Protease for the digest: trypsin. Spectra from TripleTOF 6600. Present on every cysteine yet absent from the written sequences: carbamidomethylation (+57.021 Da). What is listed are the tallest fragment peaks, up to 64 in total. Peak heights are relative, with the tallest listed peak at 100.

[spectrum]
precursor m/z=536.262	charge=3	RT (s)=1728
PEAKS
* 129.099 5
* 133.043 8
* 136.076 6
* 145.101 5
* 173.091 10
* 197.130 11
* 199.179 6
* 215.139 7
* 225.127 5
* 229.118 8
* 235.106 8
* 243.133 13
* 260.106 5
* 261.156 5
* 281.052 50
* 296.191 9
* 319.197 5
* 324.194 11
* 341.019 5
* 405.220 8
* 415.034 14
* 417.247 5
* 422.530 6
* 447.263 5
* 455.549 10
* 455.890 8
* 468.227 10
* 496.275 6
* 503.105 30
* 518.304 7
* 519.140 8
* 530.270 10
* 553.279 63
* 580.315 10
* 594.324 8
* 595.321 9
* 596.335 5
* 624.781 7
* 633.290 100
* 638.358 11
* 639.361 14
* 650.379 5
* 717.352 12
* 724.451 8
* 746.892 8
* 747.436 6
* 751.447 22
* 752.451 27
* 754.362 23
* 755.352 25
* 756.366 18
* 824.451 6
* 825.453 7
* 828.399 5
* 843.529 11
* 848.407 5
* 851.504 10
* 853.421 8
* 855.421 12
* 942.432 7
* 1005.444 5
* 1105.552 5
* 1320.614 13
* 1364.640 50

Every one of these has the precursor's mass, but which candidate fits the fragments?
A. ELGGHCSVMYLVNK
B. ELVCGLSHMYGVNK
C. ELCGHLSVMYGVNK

B (ELVCGLSHMYGVNK). Ion types: b and y; matched: 3 for A, 10 for B and 5 for C.

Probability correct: 0.99
Ions assigned: [(133.04, "immonium C(cam)"), (136.08, "immonium Y"), (215.14, "a2"), (225.13, "b2-H2O"), (243.13, "b2"), (261.16, "y2"), (324.19, "b3-H2O"), (417.25, "y4"), (422.53, "y11^3"), (468.23, "y8^2"), (553.28, "y10^2"), (580.32, "y5"), (624.78, "y11-NH3^2"), (633.29, "y11^2"), (848.41, "y7"), (1105.55, "y10"), (1364.64, "y12")]